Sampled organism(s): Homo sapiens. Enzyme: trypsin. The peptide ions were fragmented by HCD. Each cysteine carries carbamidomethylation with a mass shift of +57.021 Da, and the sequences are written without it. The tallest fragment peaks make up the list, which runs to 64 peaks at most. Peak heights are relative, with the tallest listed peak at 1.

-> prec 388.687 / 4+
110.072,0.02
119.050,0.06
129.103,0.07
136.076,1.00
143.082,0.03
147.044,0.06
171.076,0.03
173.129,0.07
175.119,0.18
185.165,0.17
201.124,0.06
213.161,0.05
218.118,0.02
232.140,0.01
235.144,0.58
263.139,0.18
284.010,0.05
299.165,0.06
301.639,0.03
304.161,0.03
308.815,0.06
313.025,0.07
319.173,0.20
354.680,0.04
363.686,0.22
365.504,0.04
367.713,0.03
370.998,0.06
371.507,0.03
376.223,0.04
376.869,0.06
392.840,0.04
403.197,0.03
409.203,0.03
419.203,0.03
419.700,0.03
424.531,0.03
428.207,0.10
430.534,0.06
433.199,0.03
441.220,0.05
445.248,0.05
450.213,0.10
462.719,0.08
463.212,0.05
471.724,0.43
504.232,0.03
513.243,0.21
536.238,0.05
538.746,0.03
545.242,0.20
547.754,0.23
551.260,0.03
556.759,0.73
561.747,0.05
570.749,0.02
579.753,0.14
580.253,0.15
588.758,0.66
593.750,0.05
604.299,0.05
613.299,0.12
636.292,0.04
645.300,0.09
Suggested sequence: YVLSM(ox)SEERHER
ID confidence: secure, 99%
Modified residues: oxidation on M5
Explained intensity: 78%
Bond coverage: 10 of 11
Protein's organism: Homo sapiens
Precursor neutral mass: 1550.719 Da
Order not shown by the fragments: Y1-V2
Assigned peaks: 175.119: y1 +R | 304.161: y2 +E | 441.220: y3 +H | 299.165: y4++ +R | 363.686: y5++ +E | 428.207: y6++ +E | 471.724: y7++ +S | 545.242: y8++ +M(ox) | 588.758: y9++ +S | 392.840: y9+++ | 645.300: y10++ +L | 430.534: y10+++ | 263.139: b2 +YV | 376.223: b3 +L | 354.680: y5-H2O++ | 419.203: y6-H2O++ | 462.719: y7-H2O++ | 463.212: y7-NH3++ | 513.243: y8-CH4SO++ | 536.238: y8-H2O++ | 556.759: y9-CH4SO++ | 579.753: y9-H2O++ | 613.299: y10-CH4SO++ | 636.292: y10-H2O++ | 445.248: b4-H2O | 235.144: a2 | 173.129: int LS-CO | 185.165: int VL-CO | 201.124: int LS | 213.161: int VL | 110.072: H immonium | 136.076: Y immonium | 580.253: y9-H2O++ 13C